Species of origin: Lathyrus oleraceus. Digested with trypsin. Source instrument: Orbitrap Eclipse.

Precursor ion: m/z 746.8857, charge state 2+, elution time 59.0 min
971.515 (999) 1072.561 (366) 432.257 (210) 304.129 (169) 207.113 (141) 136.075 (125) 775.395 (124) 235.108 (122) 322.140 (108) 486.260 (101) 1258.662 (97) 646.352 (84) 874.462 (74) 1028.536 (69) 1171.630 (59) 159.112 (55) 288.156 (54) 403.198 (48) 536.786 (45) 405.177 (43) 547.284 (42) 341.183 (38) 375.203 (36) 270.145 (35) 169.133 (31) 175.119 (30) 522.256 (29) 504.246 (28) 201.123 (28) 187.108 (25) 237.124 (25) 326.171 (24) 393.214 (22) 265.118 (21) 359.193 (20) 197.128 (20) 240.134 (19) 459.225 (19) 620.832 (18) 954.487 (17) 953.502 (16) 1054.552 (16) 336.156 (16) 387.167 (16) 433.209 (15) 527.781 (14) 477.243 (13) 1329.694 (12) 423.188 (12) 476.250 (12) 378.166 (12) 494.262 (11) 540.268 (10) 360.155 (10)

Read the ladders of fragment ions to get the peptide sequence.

Precursor m/z 746.8857, charge 2+, neutral mass 1491.757 Da.

y ladder, read from the C-terminal end, beginning with water plus a proton (19.018):
y1 175.119: +156.101 = R
y ion 432.257: +257.138 = possibly E + K, or R + T
y ion 547.284: +115.027 = D
y ion 646.352: +99.068 = V
y ion 775.395: +129.043 = E
y ion 874.462: +99.067 = V
y ion 971.515: +97.053 = P
y ion 1072.561: +101.046 = T
y ion 1171.630: +99.069 = V
y ion 1258.662: +87.032 = S
y ion 1329.694: +71.032 = A
Gap between the last y ion and the whole peptide (MH+): 163.07 = Y

Stepping through the b ions from the N-terminus, beginning from a proton (1.007):
b2 235.108: +234.101 = possibly A + Y, or F + S, or H + P
b3 322.140: +87.032 = S
b5 522.256: +200.116 = possibly L/I + S, or T + V

These singly charged ions give only part of the sequence: YASVTPVEVD{257.138}R.

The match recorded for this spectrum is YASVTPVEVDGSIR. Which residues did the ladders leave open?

- GSI: calculated 257.138, observed 257.138
Its calculated mass is 1491.757 Da, and the precursor gives 1491.757.

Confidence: 99%
Fragment ions:
- Y immonium, 136.075
- internal SV-CO, 159.112
- internal PV-CO, 169.133
- y1, 175.119
- internal SV, 187.108
- internal PV, 197.128
- internal VT, 201.123
- a2, 207.113
- b2, 235.108
- internal SVT-H2O, 270.145
- internal SVT, 288.156
- b3-H2O, 304.129
- b3, 322.140
- internal PVE, 326.171
- internal ASVT, 359.193
- b4-H2O, 403.198
- y4, 432.257
- y9^2, 486.260
- a5, 494.262
- b5-H2O, 504.246
- b5, 522.256
- y10-H2O^2, 527.781
- y10^2, 536.786
- internal PVEVD, 540.268
- y5, 547.284
- y12-H2O^2, 620.832
- y6, 646.352
- y7, 775.395
- y8, 874.462
- y9-H2O, 953.502
- y9-NH3, 954.487
- y9, 971.515
- y10-H2O, 1054.552
- y10, 1072.561
- y11, 1171.630
- y12, 1258.662
- y13, 1329.694